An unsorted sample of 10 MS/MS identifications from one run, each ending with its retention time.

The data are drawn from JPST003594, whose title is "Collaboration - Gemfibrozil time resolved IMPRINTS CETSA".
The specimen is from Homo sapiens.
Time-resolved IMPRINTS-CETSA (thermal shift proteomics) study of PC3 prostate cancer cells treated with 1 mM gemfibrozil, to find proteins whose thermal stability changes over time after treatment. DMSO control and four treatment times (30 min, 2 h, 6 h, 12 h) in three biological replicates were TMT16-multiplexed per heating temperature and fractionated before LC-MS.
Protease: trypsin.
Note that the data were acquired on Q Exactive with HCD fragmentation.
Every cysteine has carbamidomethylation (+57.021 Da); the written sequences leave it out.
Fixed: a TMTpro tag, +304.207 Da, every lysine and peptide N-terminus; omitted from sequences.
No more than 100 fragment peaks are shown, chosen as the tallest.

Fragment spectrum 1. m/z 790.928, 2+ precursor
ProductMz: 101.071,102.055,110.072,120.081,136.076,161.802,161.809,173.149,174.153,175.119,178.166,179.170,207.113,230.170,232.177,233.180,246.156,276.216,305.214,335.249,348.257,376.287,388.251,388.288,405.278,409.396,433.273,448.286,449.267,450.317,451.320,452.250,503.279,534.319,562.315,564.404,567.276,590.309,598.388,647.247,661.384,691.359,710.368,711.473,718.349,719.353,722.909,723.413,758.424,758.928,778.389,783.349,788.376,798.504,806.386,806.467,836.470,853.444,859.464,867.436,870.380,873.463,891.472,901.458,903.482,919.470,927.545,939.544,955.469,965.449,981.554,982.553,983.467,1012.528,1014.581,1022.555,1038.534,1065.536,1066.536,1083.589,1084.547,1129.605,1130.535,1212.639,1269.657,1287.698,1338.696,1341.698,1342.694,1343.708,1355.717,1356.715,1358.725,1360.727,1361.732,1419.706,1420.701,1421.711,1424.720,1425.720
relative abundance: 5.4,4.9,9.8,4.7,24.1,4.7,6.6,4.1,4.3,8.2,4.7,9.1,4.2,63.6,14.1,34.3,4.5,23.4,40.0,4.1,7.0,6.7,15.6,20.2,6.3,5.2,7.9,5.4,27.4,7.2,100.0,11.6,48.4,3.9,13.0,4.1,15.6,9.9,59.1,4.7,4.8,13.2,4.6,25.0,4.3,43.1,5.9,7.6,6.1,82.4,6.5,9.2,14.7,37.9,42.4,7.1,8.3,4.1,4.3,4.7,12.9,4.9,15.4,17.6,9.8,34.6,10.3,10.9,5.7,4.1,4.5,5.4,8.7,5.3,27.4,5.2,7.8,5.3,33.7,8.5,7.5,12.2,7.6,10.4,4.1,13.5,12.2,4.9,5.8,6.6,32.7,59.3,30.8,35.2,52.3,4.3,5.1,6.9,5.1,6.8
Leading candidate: M[Oxidation]DSESLFK [0.99]
Annotated peaks:
y1: 451.320
parent-CH4SO^2: 758.928
y2: 598.388
b2-CH4SO: 503.279
b4-CH4SO: 719.353
b5-CH4SO: 806.386
tag ion: 305.214
y4: 798.504
b6-CH4SO: 919.470
b7-CH4SO: 1066.536
y6: 1014.581
y3: 711.473
b2: 567.276
b5: 870.380
y7: 1129.605
b1: 452.250
y5: 927.545
b3-CH4SO: 590.309
b4: 783.349
b6: 983.467
b7: 1130.535
a6: 955.469
imm E: 102.055
imm F: 120.081
b6-H2O: 965.449
RT (min): 47.7

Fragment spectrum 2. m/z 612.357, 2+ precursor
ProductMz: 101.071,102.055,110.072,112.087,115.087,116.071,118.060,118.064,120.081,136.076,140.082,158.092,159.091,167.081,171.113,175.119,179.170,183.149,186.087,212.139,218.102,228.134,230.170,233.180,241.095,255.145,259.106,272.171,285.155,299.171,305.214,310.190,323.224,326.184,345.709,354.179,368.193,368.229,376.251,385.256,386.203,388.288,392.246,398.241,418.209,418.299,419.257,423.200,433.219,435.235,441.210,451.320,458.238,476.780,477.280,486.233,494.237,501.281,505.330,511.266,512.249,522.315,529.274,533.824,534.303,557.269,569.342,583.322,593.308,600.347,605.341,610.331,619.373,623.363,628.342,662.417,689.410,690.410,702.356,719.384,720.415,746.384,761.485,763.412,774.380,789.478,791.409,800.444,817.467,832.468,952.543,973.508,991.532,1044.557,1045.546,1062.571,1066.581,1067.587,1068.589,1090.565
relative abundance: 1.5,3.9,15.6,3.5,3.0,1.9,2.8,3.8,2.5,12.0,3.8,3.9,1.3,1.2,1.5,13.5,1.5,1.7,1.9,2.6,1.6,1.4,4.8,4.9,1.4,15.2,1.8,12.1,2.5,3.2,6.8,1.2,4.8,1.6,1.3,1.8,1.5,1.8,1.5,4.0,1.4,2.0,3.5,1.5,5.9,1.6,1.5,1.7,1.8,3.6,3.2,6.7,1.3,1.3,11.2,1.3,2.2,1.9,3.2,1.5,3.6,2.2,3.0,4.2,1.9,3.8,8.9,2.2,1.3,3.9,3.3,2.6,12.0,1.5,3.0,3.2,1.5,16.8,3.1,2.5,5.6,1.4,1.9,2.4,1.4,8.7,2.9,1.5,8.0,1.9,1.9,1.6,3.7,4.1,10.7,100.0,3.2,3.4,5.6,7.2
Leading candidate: SLNAVYPR [0.99]
Annotated peaks:
b4: 690.410
y2-NH3: 255.145
y1: 175.119
y2: 272.171
b3: 619.373
imm Y: 136.076
b5: 789.478
tag ion: 305.214
y3-NH3: 418.209
y1-NH3: 158.092
y3: 435.235
b1: 392.246
imm R-NH3: 112.087
y5: 605.341
b2: 505.330
internal LNA: 299.171
a4: 662.417
y6-NH3: 702.356
internal NAV: 285.155
y6: 719.384
y7: 832.468
y4: 534.303
a5: 761.485
b6: 952.543
internal LNAV: 398.241
RT (min): 41.0

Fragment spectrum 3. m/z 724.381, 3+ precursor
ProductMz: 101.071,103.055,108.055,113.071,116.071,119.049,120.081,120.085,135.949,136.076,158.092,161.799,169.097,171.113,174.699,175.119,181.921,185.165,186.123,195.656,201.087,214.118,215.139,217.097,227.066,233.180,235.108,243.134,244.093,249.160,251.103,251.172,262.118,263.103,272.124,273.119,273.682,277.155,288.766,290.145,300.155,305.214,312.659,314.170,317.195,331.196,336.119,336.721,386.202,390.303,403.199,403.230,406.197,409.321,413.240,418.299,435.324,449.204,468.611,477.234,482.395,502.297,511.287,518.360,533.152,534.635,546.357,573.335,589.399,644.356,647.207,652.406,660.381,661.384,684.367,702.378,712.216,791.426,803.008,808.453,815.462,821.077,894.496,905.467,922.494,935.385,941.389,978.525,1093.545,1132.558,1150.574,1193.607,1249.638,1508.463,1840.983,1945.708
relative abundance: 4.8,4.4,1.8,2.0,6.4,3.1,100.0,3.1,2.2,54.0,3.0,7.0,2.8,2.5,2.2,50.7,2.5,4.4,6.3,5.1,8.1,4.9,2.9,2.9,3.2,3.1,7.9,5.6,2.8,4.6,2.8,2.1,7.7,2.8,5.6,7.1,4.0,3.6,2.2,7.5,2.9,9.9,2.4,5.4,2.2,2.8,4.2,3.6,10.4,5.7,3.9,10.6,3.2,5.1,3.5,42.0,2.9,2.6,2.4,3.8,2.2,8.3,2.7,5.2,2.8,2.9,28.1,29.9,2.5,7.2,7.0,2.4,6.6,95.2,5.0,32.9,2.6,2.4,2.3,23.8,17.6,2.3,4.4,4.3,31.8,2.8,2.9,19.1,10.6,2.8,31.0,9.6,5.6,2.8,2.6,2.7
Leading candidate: LQDFNVGDYIEAVLDR [0.99]
Annotated peaks:
imm F: 120.081
b3: 661.384
imm Y: 136.076
y1: 175.119
b1: 418.299
y6: 702.378
b5: 922.494
y10: 1150.574
y5: 573.335
b2: 546.357
b4: 808.453
y8: 978.525
y7: 815.462
y3: 403.230
y9: 1093.545
y3-NH3: 386.202
tag ion: 305.214
b8: 1193.607
y4: 502.297
internal EA: 201.087
internal DF-CO: 235.108
internal FN: 262.118
y2: 290.145
b3-NH3: 644.356
y2-NH3: 273.119
internal NV-CO: 186.123
a1: 390.303
internal IE: 243.134
internal VGD: 272.124
y11: 1249.638
internal IEA: 314.170
a2: 518.360
y6-H2O: 684.367
internal NV: 214.118
imm Q: 101.071
internal YI-CO: 249.160
a5: 894.496
b5-NH3: 905.467
internal GDY: 336.119
internal YIEA: 477.234
internal YI: 277.155
internal IEAV: 413.240
internal YIE: 406.197
y1-NH3: 158.092
internal EAV: 300.155
internal IE-CO: 215.139
internal QD: 244.093
y10-H2O: 1132.558
internal DF: 263.103
internal GDYI: 449.204
internal AV: 171.113
b4-NH3: 791.426
RT (min): 73.8

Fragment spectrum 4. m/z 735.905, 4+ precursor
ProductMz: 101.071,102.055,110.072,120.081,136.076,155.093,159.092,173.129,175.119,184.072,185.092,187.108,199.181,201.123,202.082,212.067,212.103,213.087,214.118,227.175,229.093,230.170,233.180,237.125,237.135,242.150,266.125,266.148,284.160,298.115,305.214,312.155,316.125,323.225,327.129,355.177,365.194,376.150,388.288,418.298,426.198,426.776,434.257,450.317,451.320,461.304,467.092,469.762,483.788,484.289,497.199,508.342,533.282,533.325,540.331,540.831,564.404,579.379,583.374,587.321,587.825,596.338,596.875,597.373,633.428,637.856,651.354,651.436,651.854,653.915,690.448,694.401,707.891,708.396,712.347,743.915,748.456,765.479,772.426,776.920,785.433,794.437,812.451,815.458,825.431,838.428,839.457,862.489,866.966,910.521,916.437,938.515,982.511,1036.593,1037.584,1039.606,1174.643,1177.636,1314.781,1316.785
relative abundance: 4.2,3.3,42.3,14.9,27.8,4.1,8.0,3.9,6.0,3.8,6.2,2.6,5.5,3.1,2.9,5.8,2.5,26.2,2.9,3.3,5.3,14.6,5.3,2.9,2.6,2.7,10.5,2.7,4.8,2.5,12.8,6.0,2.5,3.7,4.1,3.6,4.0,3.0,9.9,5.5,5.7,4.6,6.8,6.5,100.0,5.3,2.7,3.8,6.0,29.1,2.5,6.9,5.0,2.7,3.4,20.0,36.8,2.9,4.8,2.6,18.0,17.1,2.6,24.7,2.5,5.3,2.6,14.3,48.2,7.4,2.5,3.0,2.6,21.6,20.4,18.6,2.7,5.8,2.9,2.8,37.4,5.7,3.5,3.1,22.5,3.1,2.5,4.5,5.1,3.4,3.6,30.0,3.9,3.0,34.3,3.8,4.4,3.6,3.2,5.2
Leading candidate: EYDLIVHQLATYPDVNNSIK [0.99]
Annotated peaks:
y1: 451.320
b8^2: 651.854
imm H: 110.072
b11-H2O^2: 785.433
y2: 564.404
b6: 1037.584
b5: 938.515
imm Y: 136.076
internal PD: 213.087
b4: 825.431
b9^2: 708.396
b3: 712.347
b10^2: 743.915
b7^2: 587.825
y3: 651.436
tag ion: 305.214
internal HQ: 266.125
b1: 434.257
internal PD-CO: 185.092
internal PDV: 312.155
y4: 765.479
b11^2: 794.437
internal PDVN: 426.198
internal LI-CO: 199.181
internal NN: 229.093
b12-H2O^2: 866.966
y5-NH3: 862.489
b7: 1174.643
imm Q: 101.071
internal VHQ: 365.194
internal SI-CO: 173.129
internal NS-H2O: 184.072
a5: 910.521
internal LI: 227.175
imm E: 102.055
internal SI: 201.123
internal YPD: 376.150
internal VN: 214.118
internal NS: 202.082
y4-NH3: 748.456
internal QL: 242.150
internal VH: 237.135
y8-NH3^2: 587.321
internal NNS-H2O: 298.115
y3-H2O: 633.428
internal NNS: 316.125
RT (min): 63.8

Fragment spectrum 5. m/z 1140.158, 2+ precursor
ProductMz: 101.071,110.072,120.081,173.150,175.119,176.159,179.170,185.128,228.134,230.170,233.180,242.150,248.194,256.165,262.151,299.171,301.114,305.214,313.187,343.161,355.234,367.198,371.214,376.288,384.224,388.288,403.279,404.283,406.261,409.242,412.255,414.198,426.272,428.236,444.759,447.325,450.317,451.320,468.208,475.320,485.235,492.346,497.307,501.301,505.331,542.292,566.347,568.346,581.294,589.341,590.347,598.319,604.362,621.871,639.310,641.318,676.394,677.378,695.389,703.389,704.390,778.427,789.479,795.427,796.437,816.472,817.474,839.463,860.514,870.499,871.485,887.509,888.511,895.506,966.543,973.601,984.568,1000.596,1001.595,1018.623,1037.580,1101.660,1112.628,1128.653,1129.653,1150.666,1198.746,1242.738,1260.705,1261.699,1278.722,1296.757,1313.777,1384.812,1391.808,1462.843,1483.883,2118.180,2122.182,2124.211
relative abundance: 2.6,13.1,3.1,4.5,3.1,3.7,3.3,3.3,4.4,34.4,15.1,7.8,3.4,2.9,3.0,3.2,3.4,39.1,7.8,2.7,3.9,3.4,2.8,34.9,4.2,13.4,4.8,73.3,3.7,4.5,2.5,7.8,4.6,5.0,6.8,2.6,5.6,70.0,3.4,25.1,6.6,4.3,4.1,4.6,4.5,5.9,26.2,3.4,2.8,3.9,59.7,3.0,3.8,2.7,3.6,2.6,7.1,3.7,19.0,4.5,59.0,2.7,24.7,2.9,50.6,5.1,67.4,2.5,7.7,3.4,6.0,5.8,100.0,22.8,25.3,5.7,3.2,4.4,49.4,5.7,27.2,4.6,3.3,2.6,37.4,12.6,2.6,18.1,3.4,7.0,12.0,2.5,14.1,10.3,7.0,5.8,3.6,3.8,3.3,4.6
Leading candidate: VADNLAIQLAAVTEDK [0.99]
Annotated peaks:
b6: 888.511
b1: 404.283
y1: 451.320
b5: 817.474
b3: 590.347
b4: 704.390
y4: 796.437
b7: 1001.595
tag ion: 305.214
b8: 1129.653
a1: 376.288
y7: 1037.580
y2: 566.347
y6: 966.543
b2: 475.320
a5: 789.479
y5: 895.506
y3: 695.389
b9: 1242.738
b10: 1313.777
y8: 1150.666
y9: 1278.722
b11: 1384.812
internal IQ: 242.150
internal AIQ: 313.187
internal ADNL: 414.198
a6: 860.514
a4: 676.394
y10: 1391.808
y9-NH3: 1261.699
b6-NH3: 871.485
y11: 1462.843
a7: 973.601
internal LAIQ: 426.272
a8: 1101.660
internal NL: 228.134
internal QLAA: 384.224
internal IQL: 355.234
y3-H2O: 677.378
b12: 1483.883
internal ADN: 301.114
y9-H2O: 1260.705
b6-H2O: 870.499
internal LA: 185.128
b8-NH3: 1112.628
internal NLA: 299.171
b7-NH3: 984.568
internal LAA: 256.165
y4-H2O: 778.427
internal DNL: 343.161
a2: 447.325
imm Q: 101.071
internal NLAI: 412.255
b10-NH3: 1296.757
RT (min): 70.0

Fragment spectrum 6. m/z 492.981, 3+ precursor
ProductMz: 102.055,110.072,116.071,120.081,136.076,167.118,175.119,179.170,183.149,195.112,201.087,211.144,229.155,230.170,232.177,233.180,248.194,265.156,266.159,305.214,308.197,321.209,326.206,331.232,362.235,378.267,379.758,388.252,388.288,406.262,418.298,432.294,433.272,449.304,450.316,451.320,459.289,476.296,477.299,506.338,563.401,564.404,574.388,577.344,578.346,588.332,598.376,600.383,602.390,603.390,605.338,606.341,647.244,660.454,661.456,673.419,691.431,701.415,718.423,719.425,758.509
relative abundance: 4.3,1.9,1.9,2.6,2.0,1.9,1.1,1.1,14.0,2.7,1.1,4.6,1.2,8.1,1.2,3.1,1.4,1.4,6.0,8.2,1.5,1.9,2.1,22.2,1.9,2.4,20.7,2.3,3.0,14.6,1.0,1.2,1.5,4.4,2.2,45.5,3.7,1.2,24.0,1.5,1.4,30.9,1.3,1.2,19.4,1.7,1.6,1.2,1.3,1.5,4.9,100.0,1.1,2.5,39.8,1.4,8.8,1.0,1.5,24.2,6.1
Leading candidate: TAELPPLK [0.99]
Annotated peaks:
b3: 606.341
y1: 451.320
y3: 661.456
y2: 564.404
b4: 719.425
b2: 477.299
y3^2: 331.232
y4^2: 379.758
a3: 578.346
b1: 406.262
internal LP-CO: 183.149
a4: 691.431
tag ion: 305.214
y4: 758.509
internal LP: 211.144
a2: 449.304
imm E: 102.055
b2-H2O: 459.289
internal PP: 195.112
a1: 378.267
internal PP-CO: 167.118
b3-H2O: 588.332
internal LPP: 308.197
internal AE: 201.087
b4-H2O: 701.415
RT (min): 50.3

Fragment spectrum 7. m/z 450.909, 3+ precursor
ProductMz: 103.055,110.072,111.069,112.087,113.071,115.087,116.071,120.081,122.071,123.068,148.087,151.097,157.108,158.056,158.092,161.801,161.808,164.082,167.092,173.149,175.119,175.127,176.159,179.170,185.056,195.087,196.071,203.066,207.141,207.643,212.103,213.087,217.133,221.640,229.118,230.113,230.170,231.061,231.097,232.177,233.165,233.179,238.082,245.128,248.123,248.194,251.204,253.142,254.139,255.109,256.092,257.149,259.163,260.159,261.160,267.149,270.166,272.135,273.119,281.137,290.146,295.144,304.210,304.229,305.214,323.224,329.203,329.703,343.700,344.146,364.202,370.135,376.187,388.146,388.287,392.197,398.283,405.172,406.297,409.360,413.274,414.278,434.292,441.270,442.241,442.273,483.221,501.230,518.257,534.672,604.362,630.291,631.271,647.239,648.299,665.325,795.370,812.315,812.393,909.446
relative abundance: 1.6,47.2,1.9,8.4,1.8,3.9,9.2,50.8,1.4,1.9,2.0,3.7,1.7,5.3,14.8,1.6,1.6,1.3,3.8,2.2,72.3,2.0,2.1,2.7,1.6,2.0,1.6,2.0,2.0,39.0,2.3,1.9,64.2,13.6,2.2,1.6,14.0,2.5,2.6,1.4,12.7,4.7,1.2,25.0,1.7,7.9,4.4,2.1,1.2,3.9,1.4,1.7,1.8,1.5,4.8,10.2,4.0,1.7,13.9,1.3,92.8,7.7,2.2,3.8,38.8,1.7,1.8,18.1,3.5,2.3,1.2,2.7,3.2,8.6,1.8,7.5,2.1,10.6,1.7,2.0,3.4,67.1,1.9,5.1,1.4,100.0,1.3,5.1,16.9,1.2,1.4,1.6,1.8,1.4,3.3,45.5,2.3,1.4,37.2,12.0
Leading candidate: HPFFLDDR [0.99]
Annotated peaks:
b1: 442.273
y2: 290.146
y1: 175.119
a1: 414.278
internal PF-CO: 217.133
imm F: 120.081
imm H: 110.072
y5: 665.325
tag ion: 305.214
y6: 812.393
internal PF: 245.128
y4: 518.257
y1-NH3: 158.092
y2-NH3: 273.119
b1^2: 221.640
y7: 909.446
y3: 405.172
internal FF-CO: 267.149
y3-NH3: 388.146
imm R-NH3: 112.087
internal FF: 295.144
internal PFF: 392.197
y4-NH3: 501.230
b2-H2O^2: 261.160
b2^2: 270.166
b3^2: 343.700
y5-NH3: 648.299
internal FLD: 376.187
internal DD: 231.061
internal LDD: 344.146
y6-NH3: 795.370
internal LD: 229.118
internal DD-CO: 203.066
y1-H2O: 157.108
y2-H2O: 272.135
RT (min): 43.6

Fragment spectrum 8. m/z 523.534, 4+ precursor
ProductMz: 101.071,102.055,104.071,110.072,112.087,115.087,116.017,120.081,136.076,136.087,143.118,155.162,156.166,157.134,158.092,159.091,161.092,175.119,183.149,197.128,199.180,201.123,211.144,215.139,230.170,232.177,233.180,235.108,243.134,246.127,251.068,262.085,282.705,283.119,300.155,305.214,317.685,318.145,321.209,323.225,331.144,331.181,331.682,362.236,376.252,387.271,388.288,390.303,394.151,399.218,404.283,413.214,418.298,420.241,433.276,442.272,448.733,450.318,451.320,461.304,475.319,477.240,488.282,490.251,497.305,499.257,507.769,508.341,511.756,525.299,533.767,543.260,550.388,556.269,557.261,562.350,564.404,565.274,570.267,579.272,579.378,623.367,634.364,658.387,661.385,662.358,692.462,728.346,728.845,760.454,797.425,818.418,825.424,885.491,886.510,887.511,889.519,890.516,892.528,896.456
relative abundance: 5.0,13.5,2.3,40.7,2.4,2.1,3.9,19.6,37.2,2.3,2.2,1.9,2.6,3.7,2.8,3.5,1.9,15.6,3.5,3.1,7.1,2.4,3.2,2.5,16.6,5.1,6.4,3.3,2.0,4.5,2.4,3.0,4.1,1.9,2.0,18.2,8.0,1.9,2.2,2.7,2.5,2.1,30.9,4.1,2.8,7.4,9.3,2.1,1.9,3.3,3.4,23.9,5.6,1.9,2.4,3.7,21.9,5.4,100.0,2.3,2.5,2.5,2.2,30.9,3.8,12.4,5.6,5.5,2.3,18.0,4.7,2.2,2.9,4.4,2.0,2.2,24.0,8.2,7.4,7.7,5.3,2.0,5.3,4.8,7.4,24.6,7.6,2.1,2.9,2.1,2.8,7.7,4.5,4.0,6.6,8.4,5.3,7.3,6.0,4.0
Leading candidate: GYHYATCLEGALK [0.99]
Annotated peaks:
y1: 451.320
imm H: 110.072
imm Y: 136.076
b6-H2O^2: 490.251
b3^2: 331.682
b3: 662.358
y2: 564.404
b4^2: 413.214
b5^2: 448.733
tag ion: 305.214
b2: 525.299
imm E: 102.055
b6^2: 499.257
b7^2: 579.272
y4: 692.462
b7-H2O^2: 570.267
a3: 634.364
b4: 825.424
y2^2: 282.705
b1: 362.236
b5: 896.456
a2: 497.305
internal YA: 235.108
internal TC: 262.085
b10^2: 728.845
a4: 797.425
internal LE-CO: 215.139
internal LE: 243.134
internal LEG: 300.155
RT (min): 47.3

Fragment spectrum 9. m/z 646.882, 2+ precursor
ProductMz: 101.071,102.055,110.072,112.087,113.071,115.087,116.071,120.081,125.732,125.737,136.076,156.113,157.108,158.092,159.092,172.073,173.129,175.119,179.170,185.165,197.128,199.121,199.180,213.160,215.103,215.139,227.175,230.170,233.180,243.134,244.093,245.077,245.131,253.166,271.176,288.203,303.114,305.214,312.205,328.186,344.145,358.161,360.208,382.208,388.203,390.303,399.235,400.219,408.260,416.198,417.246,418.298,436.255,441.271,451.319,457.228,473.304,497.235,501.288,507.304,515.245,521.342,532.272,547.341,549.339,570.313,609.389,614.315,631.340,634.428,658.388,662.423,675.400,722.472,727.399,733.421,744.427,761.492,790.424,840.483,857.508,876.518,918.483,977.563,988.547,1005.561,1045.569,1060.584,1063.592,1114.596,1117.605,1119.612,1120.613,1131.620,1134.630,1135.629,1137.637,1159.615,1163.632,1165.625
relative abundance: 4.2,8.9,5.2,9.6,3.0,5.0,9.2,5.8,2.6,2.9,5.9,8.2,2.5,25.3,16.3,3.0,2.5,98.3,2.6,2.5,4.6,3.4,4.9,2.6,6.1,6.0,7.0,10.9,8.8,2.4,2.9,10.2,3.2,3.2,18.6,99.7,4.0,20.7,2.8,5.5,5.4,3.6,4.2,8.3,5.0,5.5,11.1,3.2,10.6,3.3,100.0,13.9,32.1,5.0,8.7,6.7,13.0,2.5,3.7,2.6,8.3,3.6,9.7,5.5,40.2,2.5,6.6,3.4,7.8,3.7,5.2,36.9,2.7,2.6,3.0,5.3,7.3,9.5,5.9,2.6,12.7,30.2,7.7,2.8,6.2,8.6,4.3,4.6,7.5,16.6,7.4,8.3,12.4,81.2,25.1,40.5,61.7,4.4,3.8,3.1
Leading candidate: MLLVDELR [0.99]
Annotated peaks:
y3: 417.246
y2: 288.203
y1: 175.119
b2: 549.339
b3: 662.423
b1: 436.255
b5: 876.518
y1-NH3: 158.092
tag ion: 305.214
y2-NH3: 271.176
y7: 857.508
y3-H2O: 399.235
a1: 408.260
internal DE: 245.077
y4: 532.272
imm R-NH3: 112.087
b4: 761.492
imm E: 102.055
b6: 1005.561
y4-NH3: 515.245
y5: 631.340
y6: 744.427
internal LL: 227.175
internal LVDE: 457.228
internal VD: 215.103
internal EL-CO: 215.139
internal LVD: 328.186
internal VDE: 344.145
internal LLVD: 441.271
internal LL-CO: 199.180
a3: 634.428
a2: 521.342
internal DEL: 358.161
y5-NH3: 614.315
y3-NH3: 400.219
y6-NH3: 727.399
a6: 977.563
internal LV: 213.160
y7-NH3: 840.483
y1-H2O: 157.108
internal LV-CO: 185.165
internal EL: 243.134
RT (min): 60.1

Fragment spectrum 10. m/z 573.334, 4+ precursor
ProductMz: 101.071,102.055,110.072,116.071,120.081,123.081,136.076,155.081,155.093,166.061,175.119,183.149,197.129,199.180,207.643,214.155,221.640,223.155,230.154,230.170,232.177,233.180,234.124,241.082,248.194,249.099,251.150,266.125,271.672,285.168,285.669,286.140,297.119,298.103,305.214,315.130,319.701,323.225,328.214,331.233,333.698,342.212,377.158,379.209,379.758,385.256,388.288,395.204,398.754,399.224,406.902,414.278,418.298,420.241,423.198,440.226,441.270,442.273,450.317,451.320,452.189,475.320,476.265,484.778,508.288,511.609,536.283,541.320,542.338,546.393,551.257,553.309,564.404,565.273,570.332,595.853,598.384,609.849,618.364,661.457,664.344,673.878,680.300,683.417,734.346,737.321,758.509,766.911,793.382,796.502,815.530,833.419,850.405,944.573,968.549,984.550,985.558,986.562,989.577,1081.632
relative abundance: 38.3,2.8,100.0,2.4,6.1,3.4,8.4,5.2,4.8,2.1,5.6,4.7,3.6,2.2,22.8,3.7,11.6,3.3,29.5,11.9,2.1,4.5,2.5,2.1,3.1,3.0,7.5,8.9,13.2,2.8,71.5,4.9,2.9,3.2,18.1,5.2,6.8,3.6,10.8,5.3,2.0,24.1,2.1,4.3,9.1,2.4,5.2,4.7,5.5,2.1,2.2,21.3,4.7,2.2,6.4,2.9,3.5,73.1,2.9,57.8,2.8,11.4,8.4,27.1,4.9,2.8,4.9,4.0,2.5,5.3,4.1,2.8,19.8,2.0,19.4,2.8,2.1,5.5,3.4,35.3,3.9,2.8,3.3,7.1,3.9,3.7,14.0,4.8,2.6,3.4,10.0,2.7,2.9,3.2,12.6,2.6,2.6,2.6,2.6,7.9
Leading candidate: HQLLGDLHQEGPPLK [0.99]
Annotated peaks:
imm H: 110.072
b1: 442.273
b2^2: 285.669
y1: 451.320
imm Q: 101.071
y3: 661.457
b6^2: 484.778
b3^2: 342.212
a1: 414.278
y2: 564.404
b2: 570.332
tag ion: 305.214
y4: 758.509
b6: 968.549
b1^2: 221.640
y5: 815.530
y4^2: 379.758
internal HQ: 266.125
b6-NH3^2: 476.265
b7: 1081.632
internal LH: 251.150
b3: 683.417
internal GDLH: 423.198
b8^2: 609.849
b4^2: 398.754
y2-H2O: 546.393
y3^2: 331.233
internal GP: 155.081
internal QEG: 315.130
internal LGD: 286.140
b11^2: 766.911
internal LHQ: 379.209
b7^2: 541.320
b4: 796.502
internal LH-CO: 223.155
y6: 944.573
internal QEG-H2O: 297.119
b11^3: 511.609
imm E: 102.055
b9^2: 673.878
internal HQEG: 452.189
b2-NH3: 553.309
a2: 542.338
b8^3: 406.902
internal LLGD: 399.224
b3-NH3^2: 333.698
RT (min): 43.8